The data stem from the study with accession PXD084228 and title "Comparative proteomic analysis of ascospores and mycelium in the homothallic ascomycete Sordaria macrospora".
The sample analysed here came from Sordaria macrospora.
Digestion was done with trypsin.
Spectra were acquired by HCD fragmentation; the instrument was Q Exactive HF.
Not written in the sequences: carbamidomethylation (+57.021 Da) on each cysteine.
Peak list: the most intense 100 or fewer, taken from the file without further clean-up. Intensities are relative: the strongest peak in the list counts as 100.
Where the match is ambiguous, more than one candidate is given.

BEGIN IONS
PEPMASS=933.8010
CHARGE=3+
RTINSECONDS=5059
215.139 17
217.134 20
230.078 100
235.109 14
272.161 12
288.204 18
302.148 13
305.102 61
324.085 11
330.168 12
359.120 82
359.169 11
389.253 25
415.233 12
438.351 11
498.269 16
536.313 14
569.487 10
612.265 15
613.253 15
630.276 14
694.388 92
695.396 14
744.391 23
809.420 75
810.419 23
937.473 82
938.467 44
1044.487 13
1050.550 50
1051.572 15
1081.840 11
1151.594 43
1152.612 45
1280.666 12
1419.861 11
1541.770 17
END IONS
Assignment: NDELGTPFGLTIDFQTLQDGTFTLR, very high, 99%
Molecular formula: C125H191N31O42
Precursor error: +1.7 ppm
Intensity explained: 71%
Bond coverage: 13 of 24
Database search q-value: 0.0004
Protein match: glycine--tRNA ligase (SMACR_08842, A0A8S8ZGD1)
Position in protein: 658-682
Taxon: Sordaria macrospora
Precursor neutral mass: 2798.381 Da
Stretches of unproven order: N1-D2, L4-T6, P7-L10, T11-I12, D13-Q15, G20-T21, L24-R25
Fragment assignments: [(215.139, "internal LT"), (230.078, "b_2"), (272.161, "internal LGT"), (288.204, "y_2"), (302.148, "internal PFG"), (330.168, "internal TID"), (359.120, "b_3"), (389.253, "y_3"), (415.233, "internal PFGL"), (536.313, "y_4"), (612.265, "b_6-H2O"), (613.253, "b_6-NH3"), (630.276, "b_6"), (694.388, "y_6"), (695.396, "y_6 M+1"), (809.420, "y_7"), (810.419, "y_7 M+1"), (937.473, "y_8"), (1044.487, "b_10"), (1050.550, "y_9"), (1151.594, "y_10"), (1541.770, "y_13")]